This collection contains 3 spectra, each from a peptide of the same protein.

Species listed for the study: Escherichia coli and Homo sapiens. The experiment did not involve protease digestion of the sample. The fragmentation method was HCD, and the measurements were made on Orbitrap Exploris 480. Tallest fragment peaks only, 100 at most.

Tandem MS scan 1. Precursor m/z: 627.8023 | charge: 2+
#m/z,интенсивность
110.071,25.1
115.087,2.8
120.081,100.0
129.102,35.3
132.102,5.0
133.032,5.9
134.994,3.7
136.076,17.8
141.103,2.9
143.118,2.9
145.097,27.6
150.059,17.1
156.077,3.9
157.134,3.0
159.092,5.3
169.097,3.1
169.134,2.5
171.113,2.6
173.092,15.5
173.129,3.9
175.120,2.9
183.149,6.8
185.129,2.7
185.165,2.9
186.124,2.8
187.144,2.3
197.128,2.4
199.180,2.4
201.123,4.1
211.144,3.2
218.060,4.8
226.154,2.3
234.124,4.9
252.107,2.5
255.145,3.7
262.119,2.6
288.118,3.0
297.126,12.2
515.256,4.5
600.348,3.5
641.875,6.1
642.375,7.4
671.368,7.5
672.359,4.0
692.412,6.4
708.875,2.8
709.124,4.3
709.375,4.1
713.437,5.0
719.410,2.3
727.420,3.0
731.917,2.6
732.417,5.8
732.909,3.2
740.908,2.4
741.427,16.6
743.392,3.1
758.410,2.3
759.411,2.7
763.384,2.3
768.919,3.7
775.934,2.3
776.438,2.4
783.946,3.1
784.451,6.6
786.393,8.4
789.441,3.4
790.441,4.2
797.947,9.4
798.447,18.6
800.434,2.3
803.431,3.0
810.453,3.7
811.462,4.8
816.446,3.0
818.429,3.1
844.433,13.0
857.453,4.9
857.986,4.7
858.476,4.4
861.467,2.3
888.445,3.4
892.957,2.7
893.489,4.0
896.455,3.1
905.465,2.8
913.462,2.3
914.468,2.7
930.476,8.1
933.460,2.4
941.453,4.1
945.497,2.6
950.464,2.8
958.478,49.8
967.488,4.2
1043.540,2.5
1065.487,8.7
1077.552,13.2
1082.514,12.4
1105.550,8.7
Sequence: TADARLLCNFM, 99%
Assignments:
Imm-F: 120.081
b9: 958.478
a2: 145.097
y1: 150.059
b7: 741.427
b2: 173.092
a10: 1077.552
b8: 844.433
y9: 1082.514
y2: 297.126
y9-NH3: 1065.487
b10: 1105.550
internal NF-CO: 234.124
internal CN: 218.060
b5: 515.256
y8: 967.488
b9-NH3: 941.453
y7: 896.455
a8: 816.446
b3: 288.118
y8-NH3: 950.464
internal NF: 262.119

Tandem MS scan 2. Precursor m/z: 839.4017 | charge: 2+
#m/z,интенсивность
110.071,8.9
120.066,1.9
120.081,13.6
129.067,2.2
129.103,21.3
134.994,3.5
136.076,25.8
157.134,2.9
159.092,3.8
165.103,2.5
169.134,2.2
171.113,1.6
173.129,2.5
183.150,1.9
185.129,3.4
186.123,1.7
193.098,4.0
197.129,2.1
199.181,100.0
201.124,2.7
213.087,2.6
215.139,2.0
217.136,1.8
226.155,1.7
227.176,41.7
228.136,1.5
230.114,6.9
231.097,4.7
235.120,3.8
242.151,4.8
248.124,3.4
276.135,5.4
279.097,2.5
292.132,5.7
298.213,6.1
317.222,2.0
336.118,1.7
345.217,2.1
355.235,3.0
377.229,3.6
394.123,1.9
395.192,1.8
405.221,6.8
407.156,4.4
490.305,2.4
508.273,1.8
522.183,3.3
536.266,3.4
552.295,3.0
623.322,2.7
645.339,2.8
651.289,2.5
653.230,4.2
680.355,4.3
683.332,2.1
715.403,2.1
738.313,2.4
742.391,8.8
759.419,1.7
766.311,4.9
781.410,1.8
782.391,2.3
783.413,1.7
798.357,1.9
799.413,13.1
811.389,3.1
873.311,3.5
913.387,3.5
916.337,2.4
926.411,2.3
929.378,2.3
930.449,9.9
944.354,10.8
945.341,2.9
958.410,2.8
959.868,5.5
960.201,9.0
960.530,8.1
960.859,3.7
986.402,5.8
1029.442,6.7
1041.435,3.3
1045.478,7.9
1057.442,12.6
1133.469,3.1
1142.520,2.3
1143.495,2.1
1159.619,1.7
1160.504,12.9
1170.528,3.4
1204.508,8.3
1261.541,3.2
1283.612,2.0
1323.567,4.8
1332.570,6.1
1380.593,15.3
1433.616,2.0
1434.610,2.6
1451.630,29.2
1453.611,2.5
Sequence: LIAGYDDMGPHIFQT, 99%
Assignments:
a2: 199.181
b2: 227.176
y13: 1451.630
Imm-Y: 136.076
y12: 1380.593
Imm-F: 120.081
y7: 799.413
y10: 1160.504
y8: 930.449
Imm-H: 110.071
y6: 742.391
y9: 1045.478
y2-H2O: 230.114
b3: 298.213
internal AGY: 292.132
internal FQ: 276.135
y11: 1323.567
internal IAG: 242.151
y2-NH3: 231.097
internal AGYD: 407.156
internal PH: 235.120
b11: 1170.528
internal IA: 185.129
y2: 248.124
b4: 355.235
internal IA-CO: 157.134
y5: 645.339
y13-NH3: 1434.610
internal YD: 279.097
y7-NH3: 782.391
internal AG: 129.067
y13-H2O: 1433.616
b12: 1283.612
y1: 120.066
internal YDD: 394.123
y3: 395.192
y4: 508.273
internal GYD: 336.118

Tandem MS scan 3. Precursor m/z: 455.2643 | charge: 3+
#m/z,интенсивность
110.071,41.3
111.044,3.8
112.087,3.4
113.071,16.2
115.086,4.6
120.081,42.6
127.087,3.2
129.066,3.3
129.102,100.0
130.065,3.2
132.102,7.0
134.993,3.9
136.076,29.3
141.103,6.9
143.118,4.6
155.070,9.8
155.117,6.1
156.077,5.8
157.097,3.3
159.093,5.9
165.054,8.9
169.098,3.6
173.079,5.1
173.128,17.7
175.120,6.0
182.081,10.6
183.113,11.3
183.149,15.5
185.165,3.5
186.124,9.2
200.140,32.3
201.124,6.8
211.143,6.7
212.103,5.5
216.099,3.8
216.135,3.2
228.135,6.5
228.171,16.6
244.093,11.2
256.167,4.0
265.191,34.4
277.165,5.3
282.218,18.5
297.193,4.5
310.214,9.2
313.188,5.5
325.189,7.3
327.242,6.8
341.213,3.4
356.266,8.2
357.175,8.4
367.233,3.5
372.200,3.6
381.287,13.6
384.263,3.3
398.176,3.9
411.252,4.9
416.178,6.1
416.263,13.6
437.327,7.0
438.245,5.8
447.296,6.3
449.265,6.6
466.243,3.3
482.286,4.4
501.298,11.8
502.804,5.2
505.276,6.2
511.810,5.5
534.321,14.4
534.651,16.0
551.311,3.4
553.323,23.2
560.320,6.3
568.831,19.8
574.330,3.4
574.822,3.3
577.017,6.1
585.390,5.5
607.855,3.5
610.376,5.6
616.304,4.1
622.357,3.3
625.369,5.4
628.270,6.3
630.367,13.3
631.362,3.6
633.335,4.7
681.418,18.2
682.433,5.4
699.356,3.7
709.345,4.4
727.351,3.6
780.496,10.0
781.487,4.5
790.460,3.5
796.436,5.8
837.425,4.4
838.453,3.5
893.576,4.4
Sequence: NLNELVKHGLRA, 99%
Assignments:
Imm-H: 110.071
a2: 200.140
y5: 553.323
y10^2+: 568.831
y6: 681.418
y4: 416.263
y7: 780.496
p-H2O^3+: 449.265
b2: 228.135
y10-NH3^2+: 560.320
y8^2+: 447.296
y9^2+: 511.810
y11^2+: 625.369
y5^2+: 277.165
y9-H2O^2+: 502.804
y8: 893.576
y6^2+: 341.213
b10-NH3^2+: 551.311
Imm-R-NH3: 112.087

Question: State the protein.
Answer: Proteasome subunit alpha type-1 (PSMA1, P25786, Homo sapiens).

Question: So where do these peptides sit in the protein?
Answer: TADARLLCNFM (78-88), LIAGYDDMGPHIFQT (133-147), NLNELVKHGLRA (183-194).

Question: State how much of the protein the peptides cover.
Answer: 38 of 263 residues, which is 14%.